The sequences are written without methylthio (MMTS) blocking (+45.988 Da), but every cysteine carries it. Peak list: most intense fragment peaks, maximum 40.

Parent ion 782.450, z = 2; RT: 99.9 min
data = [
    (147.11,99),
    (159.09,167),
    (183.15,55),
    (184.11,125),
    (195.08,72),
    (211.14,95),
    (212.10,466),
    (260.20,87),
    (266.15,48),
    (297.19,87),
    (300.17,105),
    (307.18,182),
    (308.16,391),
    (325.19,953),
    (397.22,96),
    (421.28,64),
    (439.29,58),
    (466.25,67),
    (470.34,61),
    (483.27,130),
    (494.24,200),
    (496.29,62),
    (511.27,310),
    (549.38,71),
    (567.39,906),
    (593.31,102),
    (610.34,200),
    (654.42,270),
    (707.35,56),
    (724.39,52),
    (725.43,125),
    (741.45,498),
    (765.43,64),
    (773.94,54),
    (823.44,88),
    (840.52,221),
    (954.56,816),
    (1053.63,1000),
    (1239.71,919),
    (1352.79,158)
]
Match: NPLWVNVSSPPLLK
Probability: 99%
Bond coverage: 12 of 13
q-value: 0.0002
From protein: Aldo-keto reductase family 1 member D1 (Akr1d1, P31210)
Residues: 227-240
Species: Rattus norvegicus
Explained peaks:
ion	m/z
y(10)	1053.63
b(3)	325.19
y(11)	1239.71
y(5)	567.39
y(9)	954.56
y(7)	741.45
b(2)	212.10
b(3)-NH3	308.16
b(4)	511.27
y(6)	654.42
y(8)	840.52
b(5)	610.34
b(4)-NH3	494.24
b(3)-H2O	307.18
immonium W	159.09
y(12)	1352.79
a(4)	483.27
y(13) 2+	725.43
a(2)	184.11
LW internal	300.17
b(5)-NH3	593.31
y(1)	147.11
PLW internal	397.22
PL internal	211.14
b(7)	823.44
a(3)	297.19
y(2)	260.20
b(2)-NH3	195.08
PPLL internal	421.28
PLWV internal	496.29
y(4)	470.34
b(6)-NH3	707.35
PL-CO internal	183.15
p-NH3 2+	773.94

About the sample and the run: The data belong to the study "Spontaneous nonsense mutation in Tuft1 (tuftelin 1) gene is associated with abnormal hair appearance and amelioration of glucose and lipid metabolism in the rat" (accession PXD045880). The sample comes from Rattus norvegicus. Sample details: strain: BXH6 recombinant inbred; material: liver; genotype: Tuft1 nonsense mutant. The digestion used trypsin. Precursors were fragmented using HCD; instrument: Orbitrap Exploris 480.